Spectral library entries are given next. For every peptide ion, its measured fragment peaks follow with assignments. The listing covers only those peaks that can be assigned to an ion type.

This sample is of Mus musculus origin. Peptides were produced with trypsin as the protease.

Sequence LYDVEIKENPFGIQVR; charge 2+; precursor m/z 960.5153
{120.08, 24} immonium F; {136.08, 38} immonium Y; {175.12, 30} y1; {187.11, 11} internal-DV-CO; {201.12, 9} internal-VE-CO
{215.10, 8} internal-DV; {229.12, 10} internal-VE; {249.16, 23} a2; {274.19, 8} y2; {277.16, 17} b2
{344.15, 24} internal-DVE; {392.18, 81} b3; {402.25, 19} y3; {457.23, 17} internal-DVEI; {463.26, 17} a4
{491.25, 13} b4; {507.21, 16} internal-YDVE; {572.35, 16} y5; {592.30, 14} b10-H2O 2+; {594.33, 18} y10 2+
{620.29, 39} b5; {650.88, 10} y11 2+; {715.39, 9} y12 2+; {733.37, 11} b6; {764.93, 19} y13 2+
{816.47, 75} y7; {822.44, 16} y14 2+; {930.51, 70} y8; {990.52, 12} b8; {1059.56, 94} y9
{1104.55, 13} b9; {1187.65, 100} y10; {1300.75, 47} y11; {1429.78, 34} y12
Confidence: 0.99